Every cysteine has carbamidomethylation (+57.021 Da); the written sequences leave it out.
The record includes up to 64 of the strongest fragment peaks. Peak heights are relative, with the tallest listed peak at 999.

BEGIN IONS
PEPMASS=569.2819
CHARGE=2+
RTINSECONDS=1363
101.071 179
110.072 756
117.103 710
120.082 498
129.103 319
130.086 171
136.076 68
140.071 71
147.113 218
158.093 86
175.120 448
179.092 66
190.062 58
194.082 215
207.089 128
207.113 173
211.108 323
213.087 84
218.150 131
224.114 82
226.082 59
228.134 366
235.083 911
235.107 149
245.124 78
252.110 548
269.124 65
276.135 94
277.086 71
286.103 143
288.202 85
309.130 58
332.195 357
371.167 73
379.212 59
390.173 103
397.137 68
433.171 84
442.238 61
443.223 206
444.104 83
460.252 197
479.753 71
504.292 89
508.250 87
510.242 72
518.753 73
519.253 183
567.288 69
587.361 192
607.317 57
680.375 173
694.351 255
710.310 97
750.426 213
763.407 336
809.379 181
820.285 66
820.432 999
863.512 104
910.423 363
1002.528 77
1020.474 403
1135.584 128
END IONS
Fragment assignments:
| m/z | ion |
|---|---|
| 101.071 | Imm-Q |
| 120.082 | Imm-F |
| 129.103 | y1-H2O |
| 130.086 | y1-NH3 |
| 147.113 | y1 |
| 211.108 | b2-NH3 |
| 218.150 | y2 |
| 228.134 | b2 |
| 332.195 | y3 |
| 442.238 | y4-H2O |
| 443.223 | y4-NH3 |
| 460.252 | y4 |
| 607.317 | y5 |
| 694.351 | y6 |
| 809.379 | y7 |
| 910.423 | y8 |
| 1020.474 | y9-H2O |
Match: VQTDSFQNAK
Chance of being right: 0.99
Mods: none
Elemental formula: C48H76N14O18
Error: +2.7 ppm
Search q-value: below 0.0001
Protein match: DNA gyrase subunit A (gyrA, A0AA87NPH2)
Protein positions: 629-638
Order not shown by the fragments: V1-Q2

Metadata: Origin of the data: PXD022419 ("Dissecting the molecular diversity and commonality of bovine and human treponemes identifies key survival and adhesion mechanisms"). Recorded for this sample: material: cell pellet. Digestion of the proteins employed trypsin. Data acquired on Q Exactive.